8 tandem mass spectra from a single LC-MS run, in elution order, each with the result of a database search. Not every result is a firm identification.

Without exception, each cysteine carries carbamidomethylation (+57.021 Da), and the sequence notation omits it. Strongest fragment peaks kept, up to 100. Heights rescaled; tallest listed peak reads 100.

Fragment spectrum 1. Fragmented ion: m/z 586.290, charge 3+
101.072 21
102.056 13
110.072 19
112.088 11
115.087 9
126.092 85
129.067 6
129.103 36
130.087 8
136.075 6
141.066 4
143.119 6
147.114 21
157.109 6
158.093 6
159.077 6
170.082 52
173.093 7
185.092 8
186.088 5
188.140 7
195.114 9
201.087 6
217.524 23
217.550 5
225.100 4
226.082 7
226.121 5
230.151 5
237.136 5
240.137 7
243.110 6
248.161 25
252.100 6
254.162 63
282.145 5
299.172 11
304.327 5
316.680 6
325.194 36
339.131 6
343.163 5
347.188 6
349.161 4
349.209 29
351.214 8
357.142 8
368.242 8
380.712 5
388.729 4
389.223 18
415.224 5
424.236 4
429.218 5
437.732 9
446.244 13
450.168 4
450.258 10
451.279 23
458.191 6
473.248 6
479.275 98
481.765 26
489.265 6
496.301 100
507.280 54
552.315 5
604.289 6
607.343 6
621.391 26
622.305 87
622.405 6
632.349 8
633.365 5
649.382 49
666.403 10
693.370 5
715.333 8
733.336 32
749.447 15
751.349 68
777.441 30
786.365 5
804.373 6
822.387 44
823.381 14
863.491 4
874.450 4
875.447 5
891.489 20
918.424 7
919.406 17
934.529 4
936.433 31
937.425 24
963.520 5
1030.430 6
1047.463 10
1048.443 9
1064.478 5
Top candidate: RPPQK(+86.00)QNAEN(+0.98)GTTTK
Posterior probability: 0.90
Other candidates: nothing close
Bonds covered: 13 of 14
Order taken from the database: R1-P2
Peak annotations:
- y1, 147.114
- y2, 248.161
- y3, 349.209
- y4, 450.258
- y5, 507.280
- y6, 622.305
- y7, 751.349
- y8, 822.387
- y9, 936.433
- y10, 1064.478
- b2, 254.162
- b3, 351.214
- b4, 479.275
- b4^2, 240.137
- b5, 693.370
- b5^2, 347.188
- y1-18, 129.103
- y1-17, 130.087
- y2-18, 230.151
- y5-18, 489.265
- y6-18, 604.289
- y7-18, 733.336
- y9-17, 919.406
- y10-17, 1047.463
- b2-17, 237.136
- a4, 451.279
- internal GT-18, 141.066
- internal NA-28, 158.093
- internal GT, 159.077
- internal AE-28, 173.093
- internal NA, 186.088
- internal PP, 195.114
- internal AE, 201.087
- internal PQ, 226.121
- internal QN, 243.110
- internal QK(+86.00), 343.163
- imm(Q), 101.072
- imm(E), 102.056
- imm(R-17), 112.088
- y8 13C, 823.381
- y9 13C, 937.425

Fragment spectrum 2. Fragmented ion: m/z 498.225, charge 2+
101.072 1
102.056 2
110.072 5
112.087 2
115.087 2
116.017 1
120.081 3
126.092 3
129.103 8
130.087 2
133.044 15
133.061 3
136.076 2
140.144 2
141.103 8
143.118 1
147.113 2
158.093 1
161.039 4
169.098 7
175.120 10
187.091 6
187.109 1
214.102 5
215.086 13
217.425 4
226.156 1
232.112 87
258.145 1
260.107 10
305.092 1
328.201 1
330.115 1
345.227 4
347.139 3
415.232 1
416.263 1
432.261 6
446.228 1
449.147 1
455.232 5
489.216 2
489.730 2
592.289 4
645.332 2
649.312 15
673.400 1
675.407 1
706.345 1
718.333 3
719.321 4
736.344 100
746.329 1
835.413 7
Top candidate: CVSGCSGIR
Posterior probability: 0.99
Other candidates: nothing close
Bonds covered: 7 of 8
Termini: one end was not made by the enzyme
Order taken from the database: G7-I8
Peak annotations:
- y1, 175.120
- y3, 345.227
- y4, 432.261
- y5, 592.289
- y6, 649.312
- y7, 736.344
- y8, 835.413
- b2, 260.107
- b3, 347.139
- y1-17, 158.093
- y3-17, 328.201
- y4-17, 415.232
- y7-18, 718.333
- y7-17, 719.321
- a1, 133.044
- a2, 232.112
- prec-18^2, 489.216
- internal VS-18, 169.098
- internal VS, 187.109
- internal SGI, 258.145
- internal SGC, 305.092
- imm(R-17), 112.087

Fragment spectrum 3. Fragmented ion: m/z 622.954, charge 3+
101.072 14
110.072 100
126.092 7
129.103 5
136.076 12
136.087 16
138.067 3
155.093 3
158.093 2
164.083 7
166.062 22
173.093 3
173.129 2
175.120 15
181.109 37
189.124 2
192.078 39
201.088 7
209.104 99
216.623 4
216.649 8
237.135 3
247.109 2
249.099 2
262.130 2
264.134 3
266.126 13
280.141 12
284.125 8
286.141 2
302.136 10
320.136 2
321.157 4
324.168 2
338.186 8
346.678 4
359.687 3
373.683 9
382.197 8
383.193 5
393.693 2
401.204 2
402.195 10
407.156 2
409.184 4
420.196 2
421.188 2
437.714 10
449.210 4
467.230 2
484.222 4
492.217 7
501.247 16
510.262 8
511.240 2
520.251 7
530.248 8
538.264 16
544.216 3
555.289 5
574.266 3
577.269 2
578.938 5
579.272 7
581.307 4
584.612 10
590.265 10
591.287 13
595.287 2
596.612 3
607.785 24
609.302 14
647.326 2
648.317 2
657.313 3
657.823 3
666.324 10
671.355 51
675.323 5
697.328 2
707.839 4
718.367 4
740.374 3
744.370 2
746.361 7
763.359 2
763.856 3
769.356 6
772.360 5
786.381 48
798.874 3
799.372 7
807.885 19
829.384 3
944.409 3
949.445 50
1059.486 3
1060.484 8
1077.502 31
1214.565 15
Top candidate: AHAETVHQYN(+0.98)K(+86.00)YYR
Posterior probability: 0.40
Other candidates: AHAETVHQYNK(+86.00)YYR at M+1 [0.30]; AHAETVHQ(+0.98)YNK(+86.00)YYR [0.20]
Peak annotations under the best match:
- y1, 175.120
- y2, 338.186
- y3, 501.247
- b2, 209.104
- b3, 280.141
- b4, 409.184
- b6, 609.302
- b7, 746.361
- b7^2, 373.683
- b8^2, 437.714
- y1-17, 158.093
- y2-17, 321.157
- y3-17, 484.222
- y4-18, 697.328
- b3-18, 262.130
- b5-18, 492.217
- b6-18, 591.287
- a2, 181.109
- a6, 581.307
- a7, 718.367
- internal AET-18, 284.125
- internal AET, 302.136
- internal AETV, 401.204
- internal QYN(+0.98), 407.156
- internal ETVH, 467.230
- internal HQYN(+0.98), 544.216
- imm(Q), 101.072
- imm(H), 110.072
- imm(Y), 136.076

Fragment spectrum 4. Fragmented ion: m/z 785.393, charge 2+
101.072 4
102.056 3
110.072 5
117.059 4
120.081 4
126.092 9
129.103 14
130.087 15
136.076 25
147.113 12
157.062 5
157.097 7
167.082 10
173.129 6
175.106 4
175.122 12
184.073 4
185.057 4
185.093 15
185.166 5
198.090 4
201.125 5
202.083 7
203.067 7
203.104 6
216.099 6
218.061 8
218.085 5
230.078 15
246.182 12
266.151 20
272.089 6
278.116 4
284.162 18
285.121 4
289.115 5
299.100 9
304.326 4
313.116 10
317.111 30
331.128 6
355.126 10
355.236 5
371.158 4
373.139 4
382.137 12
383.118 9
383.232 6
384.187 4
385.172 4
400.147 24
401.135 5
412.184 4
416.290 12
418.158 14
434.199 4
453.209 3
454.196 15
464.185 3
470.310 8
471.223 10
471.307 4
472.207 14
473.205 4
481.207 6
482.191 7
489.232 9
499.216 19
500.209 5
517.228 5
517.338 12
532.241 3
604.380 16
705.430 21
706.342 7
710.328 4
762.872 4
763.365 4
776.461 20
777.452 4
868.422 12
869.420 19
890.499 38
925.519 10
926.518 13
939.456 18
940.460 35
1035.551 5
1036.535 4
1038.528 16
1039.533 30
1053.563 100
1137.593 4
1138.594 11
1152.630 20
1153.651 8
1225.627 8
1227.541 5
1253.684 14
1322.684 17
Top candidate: SN(+0.98)NTVYNATSTGIVK
Posterior probability: 0.65
Other candidates: SNN(+0.98)TVYNATSTGIVK [0.35]
Peak annotations under the best match:
- y1, 147.113
- y2, 246.182
- y4, 416.290
- y5, 517.338
- y8, 776.461
- y9, 890.499
- y10, 1053.563
- y11, 1152.630
- y12, 1253.684
- b2, 203.067
- b3, 317.111
- b4, 418.158
- b5, 517.228
- y1-18, 129.103
- y1-17, 130.087
- y10-18, 1035.551
- y10-17, 1036.535
- b2-18, 185.057
- b3-18, 299.100
- b4-18, 400.147
- b4-17, 401.135
- b5-18, 499.216
- a3, 289.115
- a5, 489.232
- internal TV-28, 173.129
- internal NT-18, 198.090
- internal TV, 201.125
- internal N(+0.98)N-28, 202.083
- internal NT, 216.099
- internal N(+0.98)N, 230.078
- internal YN, 278.116
- internal N(+0.98)NT-18, 313.116
- internal N(+0.98)NT, 331.128
- imm(Y), 136.076
- y8 13C, 777.452
- y11 13C, 1153.651

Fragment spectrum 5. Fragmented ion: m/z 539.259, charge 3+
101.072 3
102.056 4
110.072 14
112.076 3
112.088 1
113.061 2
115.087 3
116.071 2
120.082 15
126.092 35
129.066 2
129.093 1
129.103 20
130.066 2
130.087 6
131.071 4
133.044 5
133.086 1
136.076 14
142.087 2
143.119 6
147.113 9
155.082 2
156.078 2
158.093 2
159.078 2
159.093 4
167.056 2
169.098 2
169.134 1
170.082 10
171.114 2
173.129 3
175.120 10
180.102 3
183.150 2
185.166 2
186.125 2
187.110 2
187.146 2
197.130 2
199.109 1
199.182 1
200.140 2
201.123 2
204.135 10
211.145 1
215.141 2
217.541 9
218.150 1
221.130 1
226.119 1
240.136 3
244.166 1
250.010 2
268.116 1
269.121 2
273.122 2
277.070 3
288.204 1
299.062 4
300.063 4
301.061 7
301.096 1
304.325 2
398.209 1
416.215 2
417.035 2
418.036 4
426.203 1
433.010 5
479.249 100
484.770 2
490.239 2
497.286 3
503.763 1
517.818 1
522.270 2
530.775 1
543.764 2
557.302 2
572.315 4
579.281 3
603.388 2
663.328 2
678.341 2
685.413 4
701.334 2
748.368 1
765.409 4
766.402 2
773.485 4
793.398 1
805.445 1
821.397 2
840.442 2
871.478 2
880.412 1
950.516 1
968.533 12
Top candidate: K(+86.00)N(+0.98)GTCPWLRPDGK
Posterior probability: 0.40
Other candidates: nothing close
Peak annotations:
- y1, 147.113
- y2, 204.135
- y4, 416.215
- y5, 572.315
- y7, 871.478
- y8, 968.533
- y8^2, 484.770
- y12^2, 701.334
- y1-18, 129.103
- y1-17, 130.087
- y2-18, 186.125
- y4-18, 398.209
- y8-18, 950.516
- a1, 187.110
- imm(R-17), 112.088
- imm(C(cam)), 133.044
- imm(W), 159.093

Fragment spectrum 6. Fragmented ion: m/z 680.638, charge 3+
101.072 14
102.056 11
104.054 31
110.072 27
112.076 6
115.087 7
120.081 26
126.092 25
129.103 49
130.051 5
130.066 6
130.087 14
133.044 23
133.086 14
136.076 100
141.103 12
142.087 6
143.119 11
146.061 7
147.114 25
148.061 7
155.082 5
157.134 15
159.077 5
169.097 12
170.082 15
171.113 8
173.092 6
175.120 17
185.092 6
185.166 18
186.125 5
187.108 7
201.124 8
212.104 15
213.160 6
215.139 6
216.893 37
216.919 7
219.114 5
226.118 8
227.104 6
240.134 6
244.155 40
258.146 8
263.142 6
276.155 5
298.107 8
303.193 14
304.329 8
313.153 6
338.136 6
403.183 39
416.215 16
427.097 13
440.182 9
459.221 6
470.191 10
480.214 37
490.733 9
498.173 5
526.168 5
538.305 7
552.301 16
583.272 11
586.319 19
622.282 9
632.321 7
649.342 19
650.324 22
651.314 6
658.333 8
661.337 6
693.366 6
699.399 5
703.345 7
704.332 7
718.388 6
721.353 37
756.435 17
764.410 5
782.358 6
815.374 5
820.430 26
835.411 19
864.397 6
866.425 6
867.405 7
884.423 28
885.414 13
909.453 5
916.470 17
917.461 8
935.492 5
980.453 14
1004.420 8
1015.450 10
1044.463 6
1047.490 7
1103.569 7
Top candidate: KDNTYVYMCGLK(+86.00)GM(+15.99)EK at M+1
Posterior probability: 0.90
Other candidates: nothing close
Bonds covered: 10 of 15
Order taken from the database: K1-T4, G10-K12
Peak annotations:
- y1, 147.114
- y2, 276.155
- y3^2, 212.104
- y4, 480.214
- y7, 864.397
- b4, 459.221
- b5, 622.282
- b6, 721.353
- b7, 884.423
- b8, 1015.450
- y1-18, 129.103
- y1-17, 130.087
- y2-18, 258.146
- y2-17^2, 130.066
- y4-64, 416.215
- b2-18, 226.118
- b2-17, 227.104
- b6-18, 703.345
- b6-17, 704.332
- b7-18, 866.425
- b7-17, 867.405
- a6, 693.366
- imm(E), 102.056
- imm(M), 104.054
- imm(C(cam)), 133.044
- imm(Y), 136.076
- b7 13C, 885.414

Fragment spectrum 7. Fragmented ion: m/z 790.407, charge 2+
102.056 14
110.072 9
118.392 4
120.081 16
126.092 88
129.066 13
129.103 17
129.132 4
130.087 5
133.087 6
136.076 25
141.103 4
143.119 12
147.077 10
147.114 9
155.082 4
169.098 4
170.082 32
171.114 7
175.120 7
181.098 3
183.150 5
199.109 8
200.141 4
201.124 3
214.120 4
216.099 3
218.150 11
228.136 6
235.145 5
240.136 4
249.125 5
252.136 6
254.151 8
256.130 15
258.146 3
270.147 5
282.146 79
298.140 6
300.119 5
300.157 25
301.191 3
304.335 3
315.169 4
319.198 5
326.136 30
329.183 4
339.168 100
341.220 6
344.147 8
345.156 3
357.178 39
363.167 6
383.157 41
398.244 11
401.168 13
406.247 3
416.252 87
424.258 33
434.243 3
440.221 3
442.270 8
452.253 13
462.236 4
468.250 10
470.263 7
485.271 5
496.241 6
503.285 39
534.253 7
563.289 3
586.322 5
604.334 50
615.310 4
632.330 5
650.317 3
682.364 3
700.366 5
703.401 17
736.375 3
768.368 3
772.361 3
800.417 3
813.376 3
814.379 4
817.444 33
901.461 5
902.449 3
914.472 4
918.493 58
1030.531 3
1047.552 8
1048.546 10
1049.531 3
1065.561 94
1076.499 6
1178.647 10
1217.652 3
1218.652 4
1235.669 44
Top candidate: EK(+86.00)GIFTNVTSPTAK at M+1
Posterior probability: 0.90
Other candidates: nothing close
Bonds covered: 12 of 13
Order taken from the database: E1-K2
Peak annotations:
- y1, 147.114
- y2, 218.150
- y3, 319.198
- y4, 416.252
- y5, 503.285
- y6, 604.334
- y7, 703.401
- y8, 817.444
- y9, 918.493
- y10, 1065.561
- y11, 1178.647
- y12, 1235.669
- b2, 344.147
- b3, 401.168
- y1-18, 129.103
- y1-17, 130.087
- y2-18, 200.141
- y2-17, 201.124
- y3-18, 301.191
- y4-18, 398.244
- y5-18, 485.271
- y6-18, 586.322
- y8-17, 800.417
- y9-17, 901.461
- y10-18, 1047.552
- y12-18, 1217.652
- y12-17, 1218.652
- b2-18, 326.136
- b3-18, 383.157
- b4-18, 496.241
- a1, 102.056
- internal GI-28, 143.119
- internal GI, 171.114
- internal PT-18, 181.098
- internal PT, 199.109
- internal NV, 214.120
- internal TN, 216.099
- internal FT, 249.125
- internal PTA-18, 252.136
- internal PTA, 270.147
- internal TNV, 315.169
- internal FTN-18, 345.156
- internal SPTA, 357.178
- internal FTN, 363.167
- internal FTNV, 462.236
- imm(F), 120.081
- y10-18 13C, 1048.546

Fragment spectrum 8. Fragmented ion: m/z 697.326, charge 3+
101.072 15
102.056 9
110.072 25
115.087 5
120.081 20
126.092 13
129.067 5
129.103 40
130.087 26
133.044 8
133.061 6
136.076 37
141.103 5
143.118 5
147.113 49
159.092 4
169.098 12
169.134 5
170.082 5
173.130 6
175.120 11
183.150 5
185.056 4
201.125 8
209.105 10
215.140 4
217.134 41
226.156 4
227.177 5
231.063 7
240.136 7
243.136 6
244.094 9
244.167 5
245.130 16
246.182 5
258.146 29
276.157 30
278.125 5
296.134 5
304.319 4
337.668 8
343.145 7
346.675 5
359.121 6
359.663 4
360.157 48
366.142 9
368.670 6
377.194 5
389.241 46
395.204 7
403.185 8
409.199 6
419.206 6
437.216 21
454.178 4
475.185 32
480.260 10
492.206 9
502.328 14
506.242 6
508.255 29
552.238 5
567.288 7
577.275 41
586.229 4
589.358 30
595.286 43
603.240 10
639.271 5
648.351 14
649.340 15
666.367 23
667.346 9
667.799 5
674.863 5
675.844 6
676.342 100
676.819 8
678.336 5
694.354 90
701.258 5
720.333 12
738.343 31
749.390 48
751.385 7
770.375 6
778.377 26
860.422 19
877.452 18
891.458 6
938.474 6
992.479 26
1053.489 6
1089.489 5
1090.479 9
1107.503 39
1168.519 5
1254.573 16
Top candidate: K(+86.00)EHASVPFDDQCSILEK at M+1
Posterior probability: 0.90
Other candidates: nothing close
Bonds covered: 13 of 16
Order taken from the database: K1-A4
Peak annotations:
- y1, 147.113
- y2, 276.157
- y3, 389.241
- y4, 502.328
- y5, 589.358
- y6, 749.390
- y7, 877.452
- y8, 992.479
- y9, 1107.503
- y10, 1254.573
- b4, 552.238
- b5, 639.271
- b6, 738.343
- y1-18, 129.103
- y1-17, 130.087
- y2-18, 258.146
- y7-17, 860.422
- y9-18, 1089.489
- y9-17, 1090.479
- y11-17^2, 667.799
- b6-18, 720.333
- b7-18^2, 409.199
- internal HAS-18, 278.125
- internal HAS, 296.134
- internal DDQ, 359.121
- internal PFD, 360.157
- internal HASV, 395.204
- internal PFDD, 475.185
- internal PFDDQ, 603.240
- imm(Q), 101.072
- imm(E), 102.056
- imm(H), 110.072
- imm(F), 120.081
- imm(C(cam)), 133.044

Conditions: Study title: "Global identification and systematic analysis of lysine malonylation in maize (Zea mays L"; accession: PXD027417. Organism of origin: Zea mays. Qualitative survey of lysine malonylation in maize young leaves. Leaf protein pooled from three plants was digested, fractionated and enriched with an anti-malonyllysine antibody, then analysed by LC-MS/MS to map malonylation sites; there is no comparison between conditions. Sample details: strain: Qingnong-11; material: young leaves; time: four-leaf stage; setting: greenhouse, 25 °C; extract: anti-malonyllysine antibody enrichment of tryptic peptides. Digest: trypsin. MS/MS on Q Exactive Plus, fragmentation by HCD.